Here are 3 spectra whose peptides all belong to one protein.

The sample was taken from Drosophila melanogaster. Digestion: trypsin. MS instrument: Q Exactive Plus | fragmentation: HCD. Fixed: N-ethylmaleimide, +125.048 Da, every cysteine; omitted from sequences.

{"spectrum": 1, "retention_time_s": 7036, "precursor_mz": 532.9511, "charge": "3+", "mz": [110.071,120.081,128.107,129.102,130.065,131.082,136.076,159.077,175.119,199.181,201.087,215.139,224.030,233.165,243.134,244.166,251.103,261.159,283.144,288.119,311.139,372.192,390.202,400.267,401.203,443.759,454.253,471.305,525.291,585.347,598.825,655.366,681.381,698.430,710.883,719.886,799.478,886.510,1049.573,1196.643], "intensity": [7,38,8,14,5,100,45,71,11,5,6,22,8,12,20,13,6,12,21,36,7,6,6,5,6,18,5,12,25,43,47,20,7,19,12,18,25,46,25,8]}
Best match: SAELFYSTINARPK (secure, 99%)
Interpreted peaks: 120.081 [Imm-F] | 129.102 [y1-18] | 131.082 [a2] | 136.076 [Imm-Y] | 159.077 [b2] | 201.087 [int AE] | 215.139 [int TI] | 233.165 [int LF-28] | 243.134 [int EL] | 244.166 [y2] | 251.103 [int YS] | 261.159 [int LF] | 283.144 [int FY-28] | 288.119 [b3] | 311.139 [int FY] | 372.192 [int ELF-18] | 390.202 [int ELF] | 400.267 [y3] | 401.203 [b4] | 443.759 [y8(2+)] | 471.305 [y4] | 525.291 [y9(2+)] | 585.347 [y5] | 598.825 [y10(2+)] | 655.366 [y11(2+)] | 698.430 [y6] | 710.883 [y12-18(2+)] | 719.886 [y12(2+)] | 799.478 [y7] | 886.510 [y8] | 1049.573 [y9] | 1196.643 [y10]

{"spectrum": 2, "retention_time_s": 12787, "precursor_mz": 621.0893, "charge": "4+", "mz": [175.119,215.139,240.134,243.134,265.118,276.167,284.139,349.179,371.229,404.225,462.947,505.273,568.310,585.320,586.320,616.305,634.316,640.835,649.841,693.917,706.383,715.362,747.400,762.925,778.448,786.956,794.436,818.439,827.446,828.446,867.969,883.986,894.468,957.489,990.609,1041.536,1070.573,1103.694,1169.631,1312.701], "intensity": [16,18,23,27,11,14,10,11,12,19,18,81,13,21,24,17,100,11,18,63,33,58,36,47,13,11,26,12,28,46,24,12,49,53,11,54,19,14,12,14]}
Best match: KLENTELELLEKFFIETQTR (secure, 99%)
Interpreted peaks: 175.119 [y1] | 215.139 [int LE-28] | 243.134 [int LE] | 276.167 [y2] | 349.179 [b6-18(2+)] | 371.229 [b3] | 404.225 [y3] | 505.273 [y4] | 568.310 [b5-18] | 585.320 [y9(2+)] | 586.320 [b5] | 616.305 [y5-18] | 634.316 [y5] | 640.835 [y10-18(2+)] | 649.841 [y10(2+)] | 706.383 [y11(2+)] | 715.362 [b6] | 747.400 [y6] | 762.925 [y12(2+)] | 794.436 [b13(2+)] | 818.439 [y13-18(2+)] | 827.446 [y13(2+)] | 828.446 [b7] | 867.969 [b14(2+)] | 883.986 [y14(2+)] | 894.468 [y7] | 957.489 [b8] | 1041.536 [y8] | 1070.573 [b9] | 1169.631 [y9] | 1312.701 [b11]

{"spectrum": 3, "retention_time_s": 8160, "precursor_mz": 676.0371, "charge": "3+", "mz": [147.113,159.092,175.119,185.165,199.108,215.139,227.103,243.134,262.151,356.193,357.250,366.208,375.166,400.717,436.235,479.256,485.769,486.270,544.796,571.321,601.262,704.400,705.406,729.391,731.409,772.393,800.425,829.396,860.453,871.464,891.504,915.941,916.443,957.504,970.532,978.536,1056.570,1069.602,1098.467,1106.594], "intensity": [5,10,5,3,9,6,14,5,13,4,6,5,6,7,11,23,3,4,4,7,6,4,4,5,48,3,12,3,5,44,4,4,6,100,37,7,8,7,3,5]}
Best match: SKANAVSAAAVVPEPYNPLK (secure, 99%)
Interpreted peaks: 147.113 [y1] | 199.108 [b2-17] | 227.103 [int PE] | 356.193 [b8-18(2+)] | 357.250 [y3] | 366.208 [y6(2+)] | 375.166 [int PYN] | 400.717 [b9(2+)] | 436.235 [b10(2+)] | 479.256 [y8(2+)] | 485.769 [b11(2+)] | 571.321 [b6] | 601.262 [int PEPYN] | 729.391 [b8] | 731.409 [y6] | 800.425 [b9] | 860.453 [y7] | 871.464 [b10] | 957.504 [y8] | 970.532 [b11] | 1056.570 [y9] | 1069.602 [b12]

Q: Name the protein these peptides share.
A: Caprin homolog (Capr, Q9I7D3).

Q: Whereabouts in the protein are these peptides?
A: SKANAVSAAAVVPEPYNPLK (91-110), KLENTELELLEKFFIETQTR (232-251), SAELFYSTINARPK (268-281).

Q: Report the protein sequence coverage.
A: They cover 54 of 961 residues (6%).